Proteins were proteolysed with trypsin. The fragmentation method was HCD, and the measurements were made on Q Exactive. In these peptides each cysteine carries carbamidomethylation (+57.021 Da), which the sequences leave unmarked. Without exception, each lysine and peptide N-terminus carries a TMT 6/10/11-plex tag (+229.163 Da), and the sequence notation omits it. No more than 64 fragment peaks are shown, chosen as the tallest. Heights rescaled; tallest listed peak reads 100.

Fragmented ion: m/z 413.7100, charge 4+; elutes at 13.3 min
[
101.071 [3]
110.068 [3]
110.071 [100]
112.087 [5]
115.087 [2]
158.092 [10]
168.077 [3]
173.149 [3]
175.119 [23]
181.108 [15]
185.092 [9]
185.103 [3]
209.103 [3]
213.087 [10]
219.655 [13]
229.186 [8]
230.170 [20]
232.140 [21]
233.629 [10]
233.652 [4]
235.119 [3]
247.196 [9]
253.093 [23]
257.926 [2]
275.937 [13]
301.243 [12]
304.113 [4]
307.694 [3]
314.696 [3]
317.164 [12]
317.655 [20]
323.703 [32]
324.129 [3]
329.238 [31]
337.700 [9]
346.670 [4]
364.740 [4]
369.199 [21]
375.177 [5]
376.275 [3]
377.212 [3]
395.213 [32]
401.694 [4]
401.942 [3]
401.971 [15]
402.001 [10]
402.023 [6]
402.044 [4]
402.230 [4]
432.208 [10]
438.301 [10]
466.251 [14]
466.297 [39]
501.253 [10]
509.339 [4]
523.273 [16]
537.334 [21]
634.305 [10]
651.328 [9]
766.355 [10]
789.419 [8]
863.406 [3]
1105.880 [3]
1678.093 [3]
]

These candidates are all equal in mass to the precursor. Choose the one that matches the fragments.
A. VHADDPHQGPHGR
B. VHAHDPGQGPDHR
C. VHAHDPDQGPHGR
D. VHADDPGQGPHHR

C, VHAHDPDQGPHGR. Match counts for b and y ions: 13 for A, 11 for B, 19 for C and 5 for D.

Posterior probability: 0.99
Matched peaks:
imm H	110.071
b2	466.297
b5++	395.213
b1	329.238
y1	175.119
int(HD)	253.093
y2	232.140
b3	537.334
y3	369.199
whole tag	230.170
y6-NH3++	317.655
y5	523.273
int(HA-CO)	181.108
y4	466.251
a1	301.243
y6-NH3	634.305
y7	766.355
int(DP)	213.087
a2	438.301
y4++	233.629
y8++	432.208
b7++	501.253
y1-NH3	158.092
b4++	337.700
int(DP-CO)	185.092
y6	651.328
b5	789.419
imm R-NH3	112.087
b2++	233.652
a3	509.339
imm Q	101.071
int(AHD)	324.129
int(HA)	209.103
int(PH)	235.119
y8	863.406
y3++	185.103